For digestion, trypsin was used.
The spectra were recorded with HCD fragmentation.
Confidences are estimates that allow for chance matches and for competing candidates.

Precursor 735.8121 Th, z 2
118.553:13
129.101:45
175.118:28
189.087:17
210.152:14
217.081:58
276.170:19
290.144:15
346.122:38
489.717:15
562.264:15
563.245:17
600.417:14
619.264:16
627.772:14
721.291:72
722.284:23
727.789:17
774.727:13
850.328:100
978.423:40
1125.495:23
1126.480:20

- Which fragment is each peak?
  175.118 [y1 +R] | 290.144 [y2 +D] | 721.291 [y6] | 850.328 [y7 +E] | 978.423 [y8 +K] | 489.717 [y8++] | 1125.495 [y9 +F] | 563.245 [y9++] | 627.772 [y10++ +E] | 217.081 [b2 +SE] | 346.122 [b3 +E] | 619.264 [y10-NH3++] | 189.087 [a2] | 276.170 [int. FK]

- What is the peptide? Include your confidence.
  SEEFKEGMNEDR, near certain, 99%

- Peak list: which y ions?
  y1, y2, y6, y7, y8, y9 and y10.

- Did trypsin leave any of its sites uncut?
  Cleavage was missed after K5, for a total of 1.